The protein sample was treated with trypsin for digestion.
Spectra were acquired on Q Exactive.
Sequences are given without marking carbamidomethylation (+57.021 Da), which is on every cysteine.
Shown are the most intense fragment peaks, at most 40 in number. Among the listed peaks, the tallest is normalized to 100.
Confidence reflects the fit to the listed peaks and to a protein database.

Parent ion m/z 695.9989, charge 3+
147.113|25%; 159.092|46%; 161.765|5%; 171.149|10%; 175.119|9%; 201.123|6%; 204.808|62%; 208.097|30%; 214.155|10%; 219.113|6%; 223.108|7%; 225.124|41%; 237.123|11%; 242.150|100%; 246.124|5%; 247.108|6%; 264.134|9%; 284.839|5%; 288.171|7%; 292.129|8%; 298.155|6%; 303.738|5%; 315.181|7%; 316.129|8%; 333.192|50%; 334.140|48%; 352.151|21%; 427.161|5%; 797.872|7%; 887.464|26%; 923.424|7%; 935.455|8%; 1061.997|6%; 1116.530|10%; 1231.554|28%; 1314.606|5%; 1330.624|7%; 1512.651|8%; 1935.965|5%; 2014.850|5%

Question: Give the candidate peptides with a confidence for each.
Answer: LQYSTYVDNDNRFHWK, probability 99%

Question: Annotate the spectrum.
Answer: y1 (147.113) | y2 (333.192) | y6 (887.464) | y8 (1116.530) | y9 (1231.554) | y10 (1330.624) | y12++ (797.872) | b2 (242.150) | y2-H2O (315.181) | b2-NH3 (225.124) | a2 (214.155) | int. QY-CO (264.134) | int. QY (292.129) | int. YST-H2O (334.140) | int. YST (352.151) | W immonium (159.092)

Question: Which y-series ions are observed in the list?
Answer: y1, y2, y6, y8, y9, y10 and y12.

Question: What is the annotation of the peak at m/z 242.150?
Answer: Peak at m/z 242.150, assigned b2: the first 2 residues (LQ), charge 1+.

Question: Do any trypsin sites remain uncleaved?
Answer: Total missed: 1 (after R12).

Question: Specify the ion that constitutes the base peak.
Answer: The ion at m/z 242.150 is b2, corresponding to the first 2 residues (LQ), charge 1+.